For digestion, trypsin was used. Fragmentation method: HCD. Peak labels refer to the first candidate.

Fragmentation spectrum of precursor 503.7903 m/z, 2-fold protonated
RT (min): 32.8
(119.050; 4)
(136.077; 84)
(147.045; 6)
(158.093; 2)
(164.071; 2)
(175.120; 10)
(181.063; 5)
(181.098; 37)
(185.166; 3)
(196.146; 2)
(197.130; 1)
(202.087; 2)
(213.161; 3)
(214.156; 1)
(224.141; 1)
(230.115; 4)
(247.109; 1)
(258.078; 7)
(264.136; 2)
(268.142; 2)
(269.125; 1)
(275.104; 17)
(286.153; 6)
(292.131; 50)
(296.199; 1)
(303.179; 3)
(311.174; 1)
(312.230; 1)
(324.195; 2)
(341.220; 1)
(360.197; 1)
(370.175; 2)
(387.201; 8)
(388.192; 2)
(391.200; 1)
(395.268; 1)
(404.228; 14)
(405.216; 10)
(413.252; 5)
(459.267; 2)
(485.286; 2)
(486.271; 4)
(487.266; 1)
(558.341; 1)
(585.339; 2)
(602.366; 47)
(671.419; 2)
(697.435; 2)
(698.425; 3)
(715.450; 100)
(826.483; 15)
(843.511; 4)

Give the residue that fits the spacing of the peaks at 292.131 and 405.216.
The gap equals 113.085 and corresponds to leucine or isoleucine (L/I), which has a residue mass of 113.084.

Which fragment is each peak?
175.12 y1 +R, 303.18 y2 +Q, 404.23 y3 +T, 602.37 y5 +VV, 715.45 y6 +L, 843.51 y7 +Q, 292.13 b2 +YQ, 405.22 b3 +L, 158.09 y1-NH3, 286.15 y2-NH3, 485.29 y4-H2O, 697.44 y6-H2O, 698.43 y6-NH3, 826.48 y7-NH3, 413.25 y7-H2O^2, 275.10 b2-NH3, 387.20 b3-H2O, 388.19 b3-NH3, 486.27 b4-H2O, 585.34 b5-H2O, 264.14 a2, 185.17 int(LV-CO), 213.16 int(LV), 230.12 int(TQ), 312.23 int(LVV), 341.22 int(QLV), 136.08 immonium Y

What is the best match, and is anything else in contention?
YQLVVTQR
Posterior probability: 0.99
Alternative assignments: none

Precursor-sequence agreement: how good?
The deviation from the calculated m/z of 503.7876 is +5.3 ppm.

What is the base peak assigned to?
m/z 715.450 represents y6, namely the last 6 residues (LVVTQR), charge 1+.